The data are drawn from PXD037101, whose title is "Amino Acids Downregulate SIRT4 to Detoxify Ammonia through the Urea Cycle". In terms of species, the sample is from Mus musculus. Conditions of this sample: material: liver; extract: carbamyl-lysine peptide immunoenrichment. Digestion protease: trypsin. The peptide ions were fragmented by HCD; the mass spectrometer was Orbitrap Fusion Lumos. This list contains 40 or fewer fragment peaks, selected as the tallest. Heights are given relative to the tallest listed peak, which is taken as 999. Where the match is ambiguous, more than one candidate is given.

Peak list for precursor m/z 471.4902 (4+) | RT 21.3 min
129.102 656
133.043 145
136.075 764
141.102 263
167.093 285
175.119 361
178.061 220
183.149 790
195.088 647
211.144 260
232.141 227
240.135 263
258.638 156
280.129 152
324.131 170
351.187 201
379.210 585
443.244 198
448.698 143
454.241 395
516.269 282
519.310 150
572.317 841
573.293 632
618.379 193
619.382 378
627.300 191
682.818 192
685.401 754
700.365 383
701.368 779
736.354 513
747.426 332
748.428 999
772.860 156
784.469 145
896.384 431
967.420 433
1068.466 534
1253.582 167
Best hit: KPIYQK[Carbamidomethyl]TAC[Carbamidomethyl]YGHFGR (confidence 90%)
Modified residues: carbamidomethylation on K6 and carbamidomethylation on C9
Calculated mass: 1881.9308 Da
Precursor mass error: +0.5 ppm
Intensity explained: 38%
Bond coverage: 11 of 14
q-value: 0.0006
Source protein: S-adenosylmethionine synthase isoform type-1 (Mat1a, Q91X83)
Residues: 369-383
Protein's organism: Mus musculus
Residues whose order the peaks leave open: K1-I3, Y4-Q5
Fragment annotation:
* 136.075 = imm(Y)
* 573.293 = y5
* 379.210 = y3
* 1068.466 = y9
* 736.354 = y6
* 967.420 = y8
* 896.384 = y7
* 175.119 = y1
* 516.269 = y4
* 232.141 = y2
* 682.818 = y11-NH3^2+
* 627.300 = y10^2+
* 1253.582 = y10
* 772.860 = y12^2+
* 258.638 = y4^2+
* 133.043 = imm(C(cam))
* 448.698 = y7^2+